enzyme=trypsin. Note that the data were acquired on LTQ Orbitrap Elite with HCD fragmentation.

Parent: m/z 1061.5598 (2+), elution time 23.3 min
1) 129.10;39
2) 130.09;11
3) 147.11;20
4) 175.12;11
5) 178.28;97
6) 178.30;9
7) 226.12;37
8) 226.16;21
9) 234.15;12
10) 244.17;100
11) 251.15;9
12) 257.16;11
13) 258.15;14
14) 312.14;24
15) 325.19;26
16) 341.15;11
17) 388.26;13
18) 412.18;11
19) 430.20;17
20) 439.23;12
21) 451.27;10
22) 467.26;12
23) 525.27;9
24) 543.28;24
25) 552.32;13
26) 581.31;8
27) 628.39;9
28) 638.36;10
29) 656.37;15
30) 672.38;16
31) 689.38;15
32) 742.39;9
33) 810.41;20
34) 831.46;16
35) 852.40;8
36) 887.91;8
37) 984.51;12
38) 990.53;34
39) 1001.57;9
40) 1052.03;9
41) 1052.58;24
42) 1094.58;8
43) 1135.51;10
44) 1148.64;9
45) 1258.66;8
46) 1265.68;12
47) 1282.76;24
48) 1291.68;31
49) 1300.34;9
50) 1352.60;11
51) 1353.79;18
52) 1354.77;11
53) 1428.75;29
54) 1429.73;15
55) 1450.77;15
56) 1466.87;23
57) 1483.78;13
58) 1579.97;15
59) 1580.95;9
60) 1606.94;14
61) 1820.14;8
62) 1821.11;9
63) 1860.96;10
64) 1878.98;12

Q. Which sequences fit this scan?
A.
1) AAPQVNIHGLFTNSPMTVPK (99%)

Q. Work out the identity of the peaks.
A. 147.11 (y1); 244.17 (y2); 672.38 (y6); 1291.68 (y12); 1428.75 (y13); 990.53 (y18²⁺); 467.26 (b5); 581.31 (b6); 831.46 (b8); 1001.57 (b10); 1148.64 (b11); 1450.77 (b14); 1878.98 (b18); 129.10 (y1-H2O); 130.09 (y1-NH3); 226.16 (y2-H2O); 742.39 (y7-NH3); 1860.96 (b18-H2O); 1052.58 (parent-H2O²⁺); 325.19 (internal PQV); 552.32 (internal PQVNI); 689.38 (internal PQVNIH)
Another precursor seems to contribute: ETQALILAPTRELAVQIQK/2 at m/z 1061.61, with 430.20 (b4); 543.28 (b5); 656.37 (b6); 1282.76 (y11); 1353.79 (y12); 1579.97 (y14); 1606.94 (b15)